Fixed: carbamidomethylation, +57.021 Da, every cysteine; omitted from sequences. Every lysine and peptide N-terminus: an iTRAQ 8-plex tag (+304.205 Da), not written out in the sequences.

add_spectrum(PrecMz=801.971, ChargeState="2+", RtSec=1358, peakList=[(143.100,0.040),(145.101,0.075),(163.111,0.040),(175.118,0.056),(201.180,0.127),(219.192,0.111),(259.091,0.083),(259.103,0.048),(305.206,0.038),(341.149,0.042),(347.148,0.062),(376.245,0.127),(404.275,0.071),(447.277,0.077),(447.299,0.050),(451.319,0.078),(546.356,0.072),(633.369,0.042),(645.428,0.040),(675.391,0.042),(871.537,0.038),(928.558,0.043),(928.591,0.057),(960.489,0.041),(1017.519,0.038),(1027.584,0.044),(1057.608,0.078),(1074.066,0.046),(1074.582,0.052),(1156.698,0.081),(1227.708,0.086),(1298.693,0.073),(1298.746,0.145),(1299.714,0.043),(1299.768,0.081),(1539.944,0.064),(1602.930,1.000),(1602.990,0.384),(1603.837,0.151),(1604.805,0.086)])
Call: AAVEGGATIIQLR
Probability: 0.90
Calculated mass: 1601.9408 Da | Explained intensity: 17% | Cleavages seen: 5 of 12 | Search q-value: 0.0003
Labelled peaks: 1298.75 b11-NH3 | 376.25 b1 | 1227.71 y12 | 1057.61 y10 | 546.36 b3 | 175.12 y1 | 928.56 y9 | 675.39 b4 | 871.54 y8

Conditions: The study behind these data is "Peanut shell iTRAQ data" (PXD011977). Species of origin: Arachis hypogaea. Experimental condition: run type: fraction series; material: shell; extract: high-pH reversed-phase peptide fraction; itraq channels: mixed treatment conditions. The proteins had been digested by trypsin. Acquisition instrument: TripleTOF 5600.